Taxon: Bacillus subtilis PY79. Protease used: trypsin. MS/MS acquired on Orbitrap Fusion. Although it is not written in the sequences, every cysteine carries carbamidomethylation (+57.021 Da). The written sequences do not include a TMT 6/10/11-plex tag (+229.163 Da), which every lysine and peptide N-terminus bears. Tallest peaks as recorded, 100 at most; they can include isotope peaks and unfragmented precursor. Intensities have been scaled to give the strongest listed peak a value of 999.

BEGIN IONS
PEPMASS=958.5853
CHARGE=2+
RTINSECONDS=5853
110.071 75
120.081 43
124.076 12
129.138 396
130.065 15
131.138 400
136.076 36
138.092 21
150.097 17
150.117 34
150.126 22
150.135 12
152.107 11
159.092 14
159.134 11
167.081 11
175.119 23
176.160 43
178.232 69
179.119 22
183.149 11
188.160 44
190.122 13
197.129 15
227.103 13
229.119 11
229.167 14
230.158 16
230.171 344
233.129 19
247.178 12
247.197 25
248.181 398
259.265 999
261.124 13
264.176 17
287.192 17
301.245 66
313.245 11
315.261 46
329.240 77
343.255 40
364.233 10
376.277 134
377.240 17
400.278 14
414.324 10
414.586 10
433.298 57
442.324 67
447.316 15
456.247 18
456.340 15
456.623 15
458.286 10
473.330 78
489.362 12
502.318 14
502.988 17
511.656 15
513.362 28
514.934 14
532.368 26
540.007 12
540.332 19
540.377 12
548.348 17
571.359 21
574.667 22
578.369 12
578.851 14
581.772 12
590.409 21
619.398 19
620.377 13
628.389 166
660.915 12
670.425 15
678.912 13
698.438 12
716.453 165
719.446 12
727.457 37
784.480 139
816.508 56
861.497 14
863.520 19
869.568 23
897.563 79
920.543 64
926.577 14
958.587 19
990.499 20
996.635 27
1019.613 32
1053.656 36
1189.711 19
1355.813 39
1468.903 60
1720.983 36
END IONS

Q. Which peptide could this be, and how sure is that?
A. VLADVGLVGFPSVGK
P(correct): 0.99

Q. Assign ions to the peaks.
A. 120.081 = imm F, 129.138 = tag reporter, 131.138 = tag reporter, 230.171 = cleaved tag, 301.245 = a1, 329.240 = b1, 376.277 = y1, 433.298 = y2, 442.324 = b2, 513.362 = b3, 532.368 = y3, 619.398 = y4, 628.389 = b4, 698.438 = y5-H2O, 716.453 = y5, 727.457 = b5, 784.480 = b6, 863.520 = y6, 869.568 = a7, 897.563 = b7, 920.543 = y7, 958.587 = precursor 2+, 996.635 = b8, 1019.613 = y8, 1053.656 = b9, 1189.711 = y10

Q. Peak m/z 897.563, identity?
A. What appears at m/z 897.563 is b7, namely the first 7 residues (VLADVGL), charge 1+.

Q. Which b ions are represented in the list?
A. b1, b2, b3, b4, b5, b6, b7, b8 and b9.

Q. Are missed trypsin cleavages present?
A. The peptide contains none.